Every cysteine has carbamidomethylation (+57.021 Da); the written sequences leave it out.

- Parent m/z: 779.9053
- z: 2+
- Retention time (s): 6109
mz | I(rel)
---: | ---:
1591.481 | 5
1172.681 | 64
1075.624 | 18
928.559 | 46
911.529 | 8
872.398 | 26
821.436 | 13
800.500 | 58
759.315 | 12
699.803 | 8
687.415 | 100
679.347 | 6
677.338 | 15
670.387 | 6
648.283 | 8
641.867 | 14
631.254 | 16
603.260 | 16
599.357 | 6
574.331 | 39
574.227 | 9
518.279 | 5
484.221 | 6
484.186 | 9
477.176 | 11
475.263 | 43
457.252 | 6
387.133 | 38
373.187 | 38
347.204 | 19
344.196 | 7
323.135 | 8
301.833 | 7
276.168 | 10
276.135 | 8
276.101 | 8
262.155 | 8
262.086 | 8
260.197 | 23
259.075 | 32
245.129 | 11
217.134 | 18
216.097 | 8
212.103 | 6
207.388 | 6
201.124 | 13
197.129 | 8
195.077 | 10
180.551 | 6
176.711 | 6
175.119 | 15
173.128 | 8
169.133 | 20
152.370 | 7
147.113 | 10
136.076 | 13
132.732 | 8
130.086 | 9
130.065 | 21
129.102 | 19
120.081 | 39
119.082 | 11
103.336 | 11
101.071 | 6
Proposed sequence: [-17.0265]-QM[+15.9949]QPFQILVQATR
How sure: 99%
Could also be: none in contention
Elemental formula: C69H111N19O20S
Share of listed intensity explained: 69%
Bonds covered: 11 of 12
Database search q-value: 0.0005
Protein: MAM and LDL-receptor class A domain-containing protein 1 (MALRD1, A0A2B4S394)
Taxon: Stylophora pistillata
Residues whose order the peaks leave open: Q1-M2
Fragment matches: imm. Q 101.071, imm. F 120.081, y1 175.119, b2-CH4SO 195.077, int(PF-CO) 217.134, int(PF) 245.129, b2 259.075, int(M[+15.9949]Q) 276.101, int(FQ) 276.135, y2 276.168, b3-CH4SO 323.135, y3 347.204, int(QPF) 373.187, b3 387.133, y4-H2O 457.252, y4 475.263, b4 484.186, y5 574.331, int(PFQIL) 599.357, a5 603.260, b5 631.254, y11-H2O^2 641.867, y6-NH3 670.387, y6 687.415, b6 759.315, y7 800.500, b7 872.398, y8-NH3 911.529, y8 928.559, y9 1075.624, y10 1172.681

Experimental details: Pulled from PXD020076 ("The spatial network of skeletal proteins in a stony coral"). The sample was sourced from Stylophora pistillata. Conditions of this sample: material: skeleton (cleaned skeletal powder); treatment: BS3 cross-linking; extract: EDTA-soluble skeletal organic matrix. The digesting enzyme was trypsin. Which instrument? Q Exactive HF.